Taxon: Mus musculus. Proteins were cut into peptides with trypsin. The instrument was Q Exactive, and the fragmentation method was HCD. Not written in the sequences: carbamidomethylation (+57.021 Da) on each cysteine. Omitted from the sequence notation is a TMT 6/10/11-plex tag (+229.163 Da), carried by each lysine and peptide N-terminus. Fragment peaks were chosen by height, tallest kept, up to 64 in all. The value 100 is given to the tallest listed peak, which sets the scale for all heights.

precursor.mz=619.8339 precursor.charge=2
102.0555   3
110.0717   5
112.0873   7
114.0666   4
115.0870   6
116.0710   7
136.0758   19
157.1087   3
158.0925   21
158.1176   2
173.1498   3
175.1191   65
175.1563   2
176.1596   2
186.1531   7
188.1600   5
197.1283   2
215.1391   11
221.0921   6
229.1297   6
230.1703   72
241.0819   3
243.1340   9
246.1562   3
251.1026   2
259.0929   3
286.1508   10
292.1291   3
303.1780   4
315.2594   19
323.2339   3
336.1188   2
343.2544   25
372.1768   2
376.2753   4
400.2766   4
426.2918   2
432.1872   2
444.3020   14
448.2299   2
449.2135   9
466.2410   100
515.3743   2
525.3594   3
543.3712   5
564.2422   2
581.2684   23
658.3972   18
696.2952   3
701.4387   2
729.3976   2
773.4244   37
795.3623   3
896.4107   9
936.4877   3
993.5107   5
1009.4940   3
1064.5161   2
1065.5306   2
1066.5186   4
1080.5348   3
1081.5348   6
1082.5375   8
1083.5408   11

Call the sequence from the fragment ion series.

Precursor m/z = 619.8339, charge = 2+, neutral mass = 1237.653 Da.

Take water plus a proton (19.018) as the start and read the y series from the C-terminus:
y1 175.1191: +156.1013 = R
y2 246.1562: +71.0371 = A
y3 303.1780: +57.0218 = G
y4 466.2410: +163.0630 = Y
y5 581.2684: +115.0274 = D
y6 696.2952: +115.0268 = D
y7 795.3623: +99.0671 = V
y8 896.4107: +101.0484 = T
Remainder from the last y ion to MH+: 342.25 = L/I with the terminal +229.16

Take a proton (1.007) as the start and read the b series from the N-terminus:
b1 343.2544: +342.2471 = L/I with the terminal +229.16
b2 444.3020: +101.0476 = T
b3 543.3712: +99.0692 = V
b4 658.3972: +115.0260 = D
b5 773.4244: +115.0272 = D
b6 936.4877: +163.0633 = Y
b7 993.5107: +57.0230 = G
Between the last b ion and the whole peptide (MH+ - H2O): 227.14 = a gap that fits A + R, or L/I + N, or Q + V (order open)

Answer: the peptide is ITVDDYGAR, with calculated mass 1237.651 Da. These steps cannot tell L from I.

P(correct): 99%
Interpreted peaks:
* 466.2410 = y4
* 230.1703 = intact tag
* 175.1191 = y1
* 773.4244 = b5
* 343.2544 = b1
* 581.2684 = y5
* 158.0925 = y1-NH3
* 315.2594 = a1
* 136.0758 = immonium Y
* 658.3972 = b4
* 444.3020 = b2
* 286.1508 = y3-NH3
* 449.2135 = y4-NH3
* 896.4107 = y8
* 112.0873 = immonium R-NH3
* 229.1297 = y2-NH3
* 221.0921 = int. YG
* 543.3712 = b3
* 993.5107 = b7
* 303.1780 = y3
* 525.3594 = b3-H2O
* 157.1087 = y1-H2O
* 696.2952 = y6
* 292.1291 = int. YGA
* 936.4877 = b6
* 795.3623 = y7
* 246.1562 = y2
* 448.2299 = y4-H2O
* 426.2918 = b2-H2O
* 336.1188 = int. DYG
* 564.2422 = y5-NH3
* 515.3743 = a3